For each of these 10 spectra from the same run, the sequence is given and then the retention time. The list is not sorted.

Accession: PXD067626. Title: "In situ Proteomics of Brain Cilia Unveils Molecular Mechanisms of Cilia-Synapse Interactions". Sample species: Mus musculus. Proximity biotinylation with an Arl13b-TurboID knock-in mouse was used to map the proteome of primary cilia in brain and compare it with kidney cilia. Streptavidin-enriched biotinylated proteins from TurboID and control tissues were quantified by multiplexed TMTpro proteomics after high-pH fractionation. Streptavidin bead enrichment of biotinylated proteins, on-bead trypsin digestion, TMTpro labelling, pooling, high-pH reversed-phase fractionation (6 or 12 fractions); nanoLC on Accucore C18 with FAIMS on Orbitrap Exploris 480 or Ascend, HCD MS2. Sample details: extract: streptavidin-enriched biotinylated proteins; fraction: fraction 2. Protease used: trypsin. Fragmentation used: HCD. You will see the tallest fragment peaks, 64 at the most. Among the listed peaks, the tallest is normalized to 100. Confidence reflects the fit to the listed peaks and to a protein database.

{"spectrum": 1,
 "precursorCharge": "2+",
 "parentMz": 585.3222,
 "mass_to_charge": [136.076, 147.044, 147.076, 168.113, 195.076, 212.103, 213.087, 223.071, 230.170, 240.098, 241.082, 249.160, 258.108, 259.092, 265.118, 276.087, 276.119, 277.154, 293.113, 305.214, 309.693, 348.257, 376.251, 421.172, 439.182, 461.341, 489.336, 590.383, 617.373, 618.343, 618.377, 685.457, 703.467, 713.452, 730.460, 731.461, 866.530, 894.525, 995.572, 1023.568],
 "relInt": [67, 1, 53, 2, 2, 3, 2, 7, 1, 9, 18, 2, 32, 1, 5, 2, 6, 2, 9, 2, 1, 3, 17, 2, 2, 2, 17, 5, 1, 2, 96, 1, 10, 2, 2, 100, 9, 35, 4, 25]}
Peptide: [TMTpro]-AIEIYEQ, probability 85% / [TMTpro]-ALELYEQ, probability 15%
Peak labels (best match): Y immonium at 136.076 | y1 at 147.076 | int. IY-28 at 249.160 | y2-18 at 258.108 | y2-17 at 259.092 | int. YE-28 at 265.118 | y2 at 276.119 | int. IY at 277.154 | int. YE at 293.113 | whole tag at 305.214 | a1 at 348.257 | b1 at 376.251 | y3-18 at 421.172 | y3 at 439.182 | a2 at 461.341 | b2 at 489.336 | a3 at 590.383 | b3 at 618.377 | a4 at 703.467 | b4-18 at 713.452 | b4 at 731.461 | a5 at 866.530 | b5 at 894.525 | a6 at 995.572 | b6 at 1023.568
Retention time: 54.1 min

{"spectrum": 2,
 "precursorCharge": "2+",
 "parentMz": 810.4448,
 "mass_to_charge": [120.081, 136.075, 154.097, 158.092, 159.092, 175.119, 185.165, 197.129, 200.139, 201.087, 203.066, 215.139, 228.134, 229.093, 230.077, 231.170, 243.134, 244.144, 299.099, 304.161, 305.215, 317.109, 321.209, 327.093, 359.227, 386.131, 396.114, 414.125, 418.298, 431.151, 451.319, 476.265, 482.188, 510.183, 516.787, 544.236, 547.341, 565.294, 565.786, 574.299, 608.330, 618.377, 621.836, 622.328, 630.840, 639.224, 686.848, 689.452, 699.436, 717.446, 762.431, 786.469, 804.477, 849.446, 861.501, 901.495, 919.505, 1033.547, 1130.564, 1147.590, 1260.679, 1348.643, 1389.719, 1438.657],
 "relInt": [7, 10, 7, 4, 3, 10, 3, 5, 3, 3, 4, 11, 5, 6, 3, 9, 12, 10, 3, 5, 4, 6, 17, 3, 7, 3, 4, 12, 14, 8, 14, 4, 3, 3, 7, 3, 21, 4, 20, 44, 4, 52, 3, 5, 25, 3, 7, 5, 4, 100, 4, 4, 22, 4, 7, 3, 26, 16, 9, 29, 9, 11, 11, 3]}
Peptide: [TMTpro]-LEAVSDNNLELV, probability 99%
Peak labels: int. NL-28 at 200.139 | int. EA at 201.087 | int. SD at 203.066 | int. LE-28 at 215.139 | int. NL at 228.134 | int. NN at 229.093 | int. DN at 230.077 | y2 at 231.170 | int. LE at 243.134 | int. SDN-18 at 299.099 | whole tag at 305.215 | int. SDN at 317.109 | b1 at 418.298 | int. SDNN at 431.151 | b2 at 547.341 | b3 at 618.377 | a4 at 689.452 | b4-18 at 699.436 | b4 at 717.446 | b5-18 at 786.469 | b5 at 804.477 | b6-18 at 901.495 | b6 at 919.505 | b7 at 1033.547 | b8-17 at 1130.564 | b8 at 1147.590 | b9 at 1260.679 | b10 at 1389.719
Retention time: 75.9 min

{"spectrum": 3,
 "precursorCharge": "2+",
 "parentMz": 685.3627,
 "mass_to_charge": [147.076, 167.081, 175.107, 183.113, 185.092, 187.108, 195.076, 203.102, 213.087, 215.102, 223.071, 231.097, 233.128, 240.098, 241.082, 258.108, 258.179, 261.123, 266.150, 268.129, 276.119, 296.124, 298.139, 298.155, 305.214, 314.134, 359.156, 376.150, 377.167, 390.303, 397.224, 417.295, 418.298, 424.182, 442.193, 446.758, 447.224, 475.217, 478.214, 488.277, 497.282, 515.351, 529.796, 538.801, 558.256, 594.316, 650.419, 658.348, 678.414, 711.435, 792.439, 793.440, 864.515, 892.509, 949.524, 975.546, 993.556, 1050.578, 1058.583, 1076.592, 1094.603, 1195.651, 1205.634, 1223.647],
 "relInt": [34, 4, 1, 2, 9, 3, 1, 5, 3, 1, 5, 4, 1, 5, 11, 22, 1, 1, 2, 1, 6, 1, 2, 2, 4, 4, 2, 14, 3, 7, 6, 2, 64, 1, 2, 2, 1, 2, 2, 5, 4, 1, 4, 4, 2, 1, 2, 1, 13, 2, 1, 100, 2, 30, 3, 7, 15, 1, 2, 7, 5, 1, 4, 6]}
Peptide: [TMTpro]-LPYDVTTEQ, probability 99%
Peak labels: y1 at 147.076 | int. TT-28 at 175.107 | int. TT-18 at 185.092 | int. DV-28 at 187.108 | int. TT at 203.102 | int. TE-18 at 213.087 | int. DV at 215.102 | int. TE at 231.097 | int. PY-28 at 233.128 | y2-18 at 258.108 | int. PY at 261.123 | y2 at 276.119 | whole tag at 305.214 | y3-18 at 359.156 | int. PYD at 376.150 | y3 at 377.167 | a1 at 390.303 | b1 at 418.298 | int. PYDV at 475.217 | y4 at 478.214 | b2 at 515.351 | a3 at 650.419 | b3 at 678.414 | b4 at 793.440 | a5 at 864.515 | b5 at 892.509 | b6-18 at 975.546 | b6 at 993.556 | b7-18 at 1076.592 | b7 at 1094.603 | a8 at 1195.651 | b8-18 at 1205.634 | b8 at 1223.647
Retention time: 57.2 min

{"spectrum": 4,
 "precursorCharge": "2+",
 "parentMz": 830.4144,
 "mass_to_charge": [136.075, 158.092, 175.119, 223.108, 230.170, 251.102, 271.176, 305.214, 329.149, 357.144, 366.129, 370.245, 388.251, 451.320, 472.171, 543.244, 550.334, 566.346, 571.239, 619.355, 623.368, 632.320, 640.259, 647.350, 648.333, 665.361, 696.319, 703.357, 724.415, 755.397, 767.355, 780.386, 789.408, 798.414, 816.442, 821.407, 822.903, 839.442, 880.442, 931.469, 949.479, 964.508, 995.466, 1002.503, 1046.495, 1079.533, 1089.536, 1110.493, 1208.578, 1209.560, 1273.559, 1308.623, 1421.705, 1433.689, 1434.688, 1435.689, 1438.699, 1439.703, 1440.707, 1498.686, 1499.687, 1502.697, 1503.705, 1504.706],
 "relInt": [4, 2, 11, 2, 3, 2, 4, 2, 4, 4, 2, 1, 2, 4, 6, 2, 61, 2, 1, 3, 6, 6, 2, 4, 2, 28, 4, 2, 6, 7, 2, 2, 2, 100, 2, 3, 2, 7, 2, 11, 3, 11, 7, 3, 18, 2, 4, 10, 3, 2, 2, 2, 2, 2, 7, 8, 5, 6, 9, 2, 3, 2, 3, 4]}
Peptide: [TMTpro]-M[Oxidation]EDALDN[Deamidated]YVIR, probability 99%
Peak labels: Y immonium at 136.075 | y1-17 at 158.092 | y1 at 175.119 | y2-17 at 271.176 | whole tag at 305.214 | y3-17 at 370.245 | y4 at 550.334 | b3-64 at 632.320 | y5-17 at 648.333 | y5 at 665.361 | b3 at 696.319 | b4-64 at 703.357 | b4 at 767.355 | y6 at 780.386 | p-64^2+ at 798.414 | b5-64 at 816.442 | p-18^2+ at 821.407 | b5 at 880.442 | b6-64 at 931.469 | y8 at 964.508 | b6 at 995.466 | b7-64 at 1046.495 | y9 at 1079.533 | b7 at 1110.493 | y10 at 1208.578 | b8-64 at 1209.560 | b8 at 1273.559 | b9-64 at 1308.623 | b10-64 at 1421.705
Retention time: 52.7 min

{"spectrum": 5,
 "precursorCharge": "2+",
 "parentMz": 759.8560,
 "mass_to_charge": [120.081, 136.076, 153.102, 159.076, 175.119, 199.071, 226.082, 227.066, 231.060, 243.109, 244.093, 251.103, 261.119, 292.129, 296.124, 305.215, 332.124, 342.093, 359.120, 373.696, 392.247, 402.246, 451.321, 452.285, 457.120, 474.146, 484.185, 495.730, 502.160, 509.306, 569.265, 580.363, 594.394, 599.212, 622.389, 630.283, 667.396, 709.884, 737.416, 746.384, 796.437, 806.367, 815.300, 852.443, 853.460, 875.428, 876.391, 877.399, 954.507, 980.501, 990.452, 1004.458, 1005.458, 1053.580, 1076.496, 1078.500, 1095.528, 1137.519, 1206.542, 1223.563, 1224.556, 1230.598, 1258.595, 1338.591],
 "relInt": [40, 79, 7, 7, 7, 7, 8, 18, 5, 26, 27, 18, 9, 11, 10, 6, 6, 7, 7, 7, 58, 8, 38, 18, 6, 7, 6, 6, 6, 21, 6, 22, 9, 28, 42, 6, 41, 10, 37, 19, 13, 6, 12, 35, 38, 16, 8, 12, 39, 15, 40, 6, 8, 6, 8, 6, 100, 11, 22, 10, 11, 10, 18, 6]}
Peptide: [TMTpro]-FGIDDQDYQN, probability 99%
Peak labels: F immonium at 120.081 | Y immonium at 136.076 | y2-18 at 243.109 | y2-17 at 244.093 | y2 at 261.119 | whole tag at 305.215 | int. DDQ at 359.120 | b1 at 452.285 | int. DDQD at 474.146 | b2 at 509.306 | a3 at 594.394 | b3 at 622.389 | b4 at 737.416 | b5 at 852.443 | b6 at 980.501 | b7-17 at 1078.500 | b7 at 1095.528 | a8 at 1230.598 | b8 at 1258.595
Retention time: 52.6 min

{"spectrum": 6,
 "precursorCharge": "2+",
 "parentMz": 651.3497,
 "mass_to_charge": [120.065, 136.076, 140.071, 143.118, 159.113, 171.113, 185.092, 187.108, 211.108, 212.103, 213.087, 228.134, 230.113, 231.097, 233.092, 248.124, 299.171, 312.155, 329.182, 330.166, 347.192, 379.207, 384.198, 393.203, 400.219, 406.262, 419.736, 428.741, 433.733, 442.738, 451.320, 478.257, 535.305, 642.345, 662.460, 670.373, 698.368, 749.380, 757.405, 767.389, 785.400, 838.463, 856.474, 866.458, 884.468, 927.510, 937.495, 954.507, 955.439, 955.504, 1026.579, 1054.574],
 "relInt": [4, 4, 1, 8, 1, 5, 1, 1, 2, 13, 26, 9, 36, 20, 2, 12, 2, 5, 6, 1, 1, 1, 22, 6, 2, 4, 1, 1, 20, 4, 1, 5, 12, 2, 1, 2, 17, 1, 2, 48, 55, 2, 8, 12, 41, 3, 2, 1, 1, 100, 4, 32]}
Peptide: [TMTpro]-TEYSVAVQT, probability 99%
Peak labels: y1 at 120.065 | Y immonium at 136.076 | int. VA-28 at 143.118 | int. SV-28 at 159.113 | int. VA at 171.113 | int. SV at 187.108 | int. VQ at 228.134 | y2-18 at 230.113 | y2-17 at 231.097 | y2 at 248.124 | int. AVQ at 299.171 | y3-18 at 329.182 | y3-17 at 330.166 | y3 at 347.192 | y4-18 at 400.219 | b1 at 406.262 | b2 at 535.305 | p-18^2+ at 642.345 | a3 at 670.373 | b3 at 698.368 | y7-18 at 749.380 | a4 at 757.405 | y7 at 767.389 | b4 at 785.400 | a5 at 856.474 | b5-18 at 866.458 | b5 at 884.468 | a6 at 927.510 | b6-18 at 937.495 | b6 at 955.504 | a7 at 1026.579 | b7 at 1054.574
Retention time: 41.7 min

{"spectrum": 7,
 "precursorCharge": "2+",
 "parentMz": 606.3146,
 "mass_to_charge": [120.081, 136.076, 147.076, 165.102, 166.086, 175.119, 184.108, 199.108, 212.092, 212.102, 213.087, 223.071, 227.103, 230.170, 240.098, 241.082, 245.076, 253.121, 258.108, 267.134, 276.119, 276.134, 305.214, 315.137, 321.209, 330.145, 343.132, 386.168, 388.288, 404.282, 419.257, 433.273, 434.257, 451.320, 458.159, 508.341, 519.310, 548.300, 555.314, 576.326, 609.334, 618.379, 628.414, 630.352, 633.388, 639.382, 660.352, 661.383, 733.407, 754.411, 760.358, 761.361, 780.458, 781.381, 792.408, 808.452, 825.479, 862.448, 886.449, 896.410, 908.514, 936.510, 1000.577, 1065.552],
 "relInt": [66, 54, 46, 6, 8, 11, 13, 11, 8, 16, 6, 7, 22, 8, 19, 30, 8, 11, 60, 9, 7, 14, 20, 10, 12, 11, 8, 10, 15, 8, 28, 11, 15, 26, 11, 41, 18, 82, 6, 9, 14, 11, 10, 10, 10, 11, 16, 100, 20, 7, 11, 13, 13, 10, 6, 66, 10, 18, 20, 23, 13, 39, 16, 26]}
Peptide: [TMTpro]-QDIFQEQ, probability 98%
Peak labels: F immonium at 120.081 | y1 at 147.076 | y2-18 at 258.108 | y2 at 276.119 | int. FQ at 276.134 | whole tag at 305.214 | y3-18 at 386.168 | b1 at 433.273 | b2 at 548.300 | a3 at 633.388 | b3 at 661.383 | a4 at 780.458 | b4 at 808.452 | a5 at 908.514 | b5 at 936.510 | b6 at 1065.552
Retention time: 45.6 min

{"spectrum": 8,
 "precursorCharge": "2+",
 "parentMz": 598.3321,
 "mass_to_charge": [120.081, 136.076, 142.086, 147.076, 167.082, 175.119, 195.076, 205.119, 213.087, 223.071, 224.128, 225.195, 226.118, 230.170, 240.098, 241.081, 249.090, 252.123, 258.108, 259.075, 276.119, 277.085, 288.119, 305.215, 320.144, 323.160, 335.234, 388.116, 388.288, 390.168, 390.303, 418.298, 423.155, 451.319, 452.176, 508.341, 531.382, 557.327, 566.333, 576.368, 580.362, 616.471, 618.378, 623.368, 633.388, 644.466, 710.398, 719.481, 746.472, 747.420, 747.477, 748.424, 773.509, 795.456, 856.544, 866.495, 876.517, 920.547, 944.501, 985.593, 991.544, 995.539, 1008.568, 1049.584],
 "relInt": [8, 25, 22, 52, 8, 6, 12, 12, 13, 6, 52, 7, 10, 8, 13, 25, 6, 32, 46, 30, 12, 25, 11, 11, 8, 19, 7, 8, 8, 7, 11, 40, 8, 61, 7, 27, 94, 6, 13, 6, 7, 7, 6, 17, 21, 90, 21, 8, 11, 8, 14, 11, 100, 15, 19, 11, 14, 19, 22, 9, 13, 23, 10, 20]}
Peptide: [TMTpro]-LLIEM[Oxidation]EQ, probability 99%
Peak labels: y1 at 147.076 | y2-18 at 258.108 | y2 at 276.119 | whole tag at 305.215 | int. IEM[Oxidation] at 390.168 | a1 at 390.303 | b1 at 418.298 | y3 at 423.155 | b2 at 531.382 | p-64^2+ at 566.333 | a3 at 616.471 | b3 at 644.466 | b4 at 773.509 | b5-64 at 856.544 | b5 at 920.547 | b6-64 at 985.593 | b6 at 1049.584
Retention time: 60.3 min

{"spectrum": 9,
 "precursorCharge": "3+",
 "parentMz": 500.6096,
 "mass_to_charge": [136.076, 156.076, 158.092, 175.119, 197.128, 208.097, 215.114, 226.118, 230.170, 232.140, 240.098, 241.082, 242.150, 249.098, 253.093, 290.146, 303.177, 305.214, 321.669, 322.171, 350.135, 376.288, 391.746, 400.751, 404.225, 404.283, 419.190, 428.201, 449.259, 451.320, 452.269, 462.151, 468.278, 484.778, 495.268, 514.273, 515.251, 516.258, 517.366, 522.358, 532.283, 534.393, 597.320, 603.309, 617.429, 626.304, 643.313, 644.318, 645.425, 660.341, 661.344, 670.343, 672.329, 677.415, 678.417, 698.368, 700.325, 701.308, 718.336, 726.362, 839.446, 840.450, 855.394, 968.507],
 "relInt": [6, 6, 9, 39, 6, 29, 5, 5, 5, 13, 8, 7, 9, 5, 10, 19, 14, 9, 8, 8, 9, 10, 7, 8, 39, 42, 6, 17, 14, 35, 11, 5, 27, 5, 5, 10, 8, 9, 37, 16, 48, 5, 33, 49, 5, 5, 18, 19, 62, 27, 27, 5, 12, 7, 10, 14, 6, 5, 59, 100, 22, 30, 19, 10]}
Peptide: [TMTpro]-VIQHN[Deamidated]ALEDR, probability 99%
Peak labels: y1-17 at 158.092 | y1 at 175.119 | y2 at 290.146 | whole tag at 305.214 | a1 at 376.288 | b4^2+ at 391.746 | b1 at 404.283 | y3 at 419.190 | y7^2+ at 428.201 | b5^2+ at 449.259 | b6^2+ at 484.778 | y4-17 at 515.251 | b2 at 517.366 | y5 at 603.309 | a3 at 617.429 | b3 at 645.425 | y6-18 at 700.325 | y6-17 at 701.308 | y6 at 718.336 | y7 at 855.394
Retention time: 33.1 min

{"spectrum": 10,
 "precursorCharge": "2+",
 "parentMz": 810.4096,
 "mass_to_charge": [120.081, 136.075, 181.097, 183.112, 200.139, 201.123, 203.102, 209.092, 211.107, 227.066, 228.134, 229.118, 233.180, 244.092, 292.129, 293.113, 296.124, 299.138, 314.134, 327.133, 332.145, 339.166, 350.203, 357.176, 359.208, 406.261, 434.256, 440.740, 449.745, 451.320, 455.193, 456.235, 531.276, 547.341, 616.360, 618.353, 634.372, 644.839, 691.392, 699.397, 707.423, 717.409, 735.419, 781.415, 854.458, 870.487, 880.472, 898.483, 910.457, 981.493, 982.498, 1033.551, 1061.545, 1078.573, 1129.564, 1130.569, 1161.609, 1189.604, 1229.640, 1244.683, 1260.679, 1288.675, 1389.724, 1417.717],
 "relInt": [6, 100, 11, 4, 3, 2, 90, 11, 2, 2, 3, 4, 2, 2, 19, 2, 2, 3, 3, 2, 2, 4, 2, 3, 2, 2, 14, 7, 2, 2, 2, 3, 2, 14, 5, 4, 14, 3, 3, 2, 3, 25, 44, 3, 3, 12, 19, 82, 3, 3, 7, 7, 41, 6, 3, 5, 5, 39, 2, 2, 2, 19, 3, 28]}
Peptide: [TMTpro]-ELSTYYQVEPS, probability 99%
Peak labels: Y immonium at 136.075 | int. LS-18 at 183.112 | int. QV-28 at 200.139 | int. LS at 201.123 | y2 at 203.102 | int. VE-18 at 211.107 | int. QV at 228.134 | int. VE at 229.118 | int. YQ at 292.129 | int. YY-28 at 299.138 | y3-18 at 314.134 | int. YY at 327.133 | y3 at 332.145 | int. QVE-18 at 339.166 | int. QVE at 357.176 | a1 at 406.261 | b1 at 434.256 | int. YYQ at 455.193 | b2 at 547.341 | b3-18 at 616.360 | b3 at 634.372 | a4 at 707.423 | b4-18 at 717.409 | b4 at 735.419 | a5 at 870.487 | b5-18 at 880.472 | b5 at 898.483 | a6 at 1033.551 | b6 at 1061.545 | a7 at 1161.609 | b7 at 1189.604 | a8 at 1260.679 | b8 at 1288.675 | a9 at 1389.724 | b9 at 1417.717
Retention time: 58.0 min